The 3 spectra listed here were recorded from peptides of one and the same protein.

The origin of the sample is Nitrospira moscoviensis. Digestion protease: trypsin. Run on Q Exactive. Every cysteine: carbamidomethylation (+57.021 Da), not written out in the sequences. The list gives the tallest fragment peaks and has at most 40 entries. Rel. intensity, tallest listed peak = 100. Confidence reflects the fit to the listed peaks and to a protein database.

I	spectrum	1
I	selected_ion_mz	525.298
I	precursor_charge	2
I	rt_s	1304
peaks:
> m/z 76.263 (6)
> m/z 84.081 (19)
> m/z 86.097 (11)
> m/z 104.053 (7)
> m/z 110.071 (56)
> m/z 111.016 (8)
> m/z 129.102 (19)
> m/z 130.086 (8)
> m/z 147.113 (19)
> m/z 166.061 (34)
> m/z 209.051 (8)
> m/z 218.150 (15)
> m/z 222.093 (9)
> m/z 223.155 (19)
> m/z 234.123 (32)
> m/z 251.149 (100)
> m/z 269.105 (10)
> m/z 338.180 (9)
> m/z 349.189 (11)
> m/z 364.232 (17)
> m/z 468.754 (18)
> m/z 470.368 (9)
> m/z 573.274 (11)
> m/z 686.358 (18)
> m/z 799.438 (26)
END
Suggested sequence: LHILSHMAK, 0.99
Annotation: y1 +K 147.11, y2 +A 218.15, y3 +M 349.19, y5 +SH 573.27, y6 +L 686.36, y7 +I 799.44, y8^2 +H 468.75, b2 +LH 251.15, b3 +I 364.23, y1-H2O 129.10, y1-NH3 130.09, a2 223.16, int(HM) 269.11, int(LSH) 338.18, immonium K-NH3 84.08, immonium L/I 86.10, immonium M 104.05, immonium H 110.07

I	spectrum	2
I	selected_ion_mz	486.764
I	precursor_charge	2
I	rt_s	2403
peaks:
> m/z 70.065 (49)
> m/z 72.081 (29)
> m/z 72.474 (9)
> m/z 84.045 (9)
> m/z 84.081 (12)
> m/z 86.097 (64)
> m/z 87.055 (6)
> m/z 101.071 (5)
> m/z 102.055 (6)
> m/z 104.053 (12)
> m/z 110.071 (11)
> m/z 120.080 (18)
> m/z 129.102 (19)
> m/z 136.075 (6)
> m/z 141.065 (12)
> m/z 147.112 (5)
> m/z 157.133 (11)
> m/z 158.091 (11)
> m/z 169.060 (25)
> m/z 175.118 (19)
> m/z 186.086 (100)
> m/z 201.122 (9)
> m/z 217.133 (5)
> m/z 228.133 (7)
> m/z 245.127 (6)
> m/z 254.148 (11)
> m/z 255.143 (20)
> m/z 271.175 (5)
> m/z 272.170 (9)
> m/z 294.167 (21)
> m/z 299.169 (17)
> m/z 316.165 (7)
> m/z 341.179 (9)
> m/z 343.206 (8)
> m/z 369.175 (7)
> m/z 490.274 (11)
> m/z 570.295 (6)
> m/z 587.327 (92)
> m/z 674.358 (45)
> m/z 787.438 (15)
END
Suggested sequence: ANLSPFAPR, 0.99
Annotation: y1 +R 175.12, y2 +P 272.17, y3 +A 343.21, y4 +F 490.27, y5 +P 587.33, y5^2 294.17, y6 +S 674.36, y7 +L 787.44, b2 +AN 186.09, b3 +L 299.17, y2-NH3 255.14, y5-NH3 570.30, b2-NH3 169.06, b4-NH3 369.18, a2 158.09, a3 271.18, int(LS) 201.12, int(PF-CO) 217.13, int(NL) 228.13, int(PF) 245.13, int(PFA) 316.17, immonium P 70.07, immonium L/I 86.10, immonium N 87.06, immonium F 120.08

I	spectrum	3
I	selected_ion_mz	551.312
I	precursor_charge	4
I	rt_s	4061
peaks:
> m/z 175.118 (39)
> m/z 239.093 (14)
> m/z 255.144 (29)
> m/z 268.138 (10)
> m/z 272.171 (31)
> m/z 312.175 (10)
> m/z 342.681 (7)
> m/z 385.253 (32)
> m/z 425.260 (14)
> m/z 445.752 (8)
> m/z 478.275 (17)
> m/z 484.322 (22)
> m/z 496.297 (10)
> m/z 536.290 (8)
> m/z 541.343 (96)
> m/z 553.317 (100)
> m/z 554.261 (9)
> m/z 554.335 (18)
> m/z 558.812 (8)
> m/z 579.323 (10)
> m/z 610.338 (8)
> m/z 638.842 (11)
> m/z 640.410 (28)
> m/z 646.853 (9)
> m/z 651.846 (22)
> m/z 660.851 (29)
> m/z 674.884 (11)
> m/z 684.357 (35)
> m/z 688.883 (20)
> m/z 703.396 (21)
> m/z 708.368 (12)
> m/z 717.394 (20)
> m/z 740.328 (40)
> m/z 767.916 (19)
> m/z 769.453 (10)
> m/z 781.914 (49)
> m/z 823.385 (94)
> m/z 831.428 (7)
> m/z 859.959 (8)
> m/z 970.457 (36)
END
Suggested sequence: ADGRGPADIRPITIEVGVLPR, 0.99
Annotation: y1 +R 175.12, y2 +P 272.17, y3 +L 385.25, y4 +V 484.32, y5 +G 541.34, y6 +V 640.41, y7 +E 769.45, b6 554.26, b8 +AD 740.33, b13^2 660.85, b14^2 +I 717.39, b15^2 +E 781.91, b17^2 +VG 859.96, y2-NH3 255.14, b13-H2O^2 651.85

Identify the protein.
Polyribonucleotide nucleotidyltransferase (pnp, A0A0K2GJQ2).

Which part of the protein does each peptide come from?
ADGRGPADIRPITIEVGVLPR (314-334), LHILSHMAK (529-537), ANLSPFAPR (544-552).

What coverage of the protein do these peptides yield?
39 out of 705 residues (6%).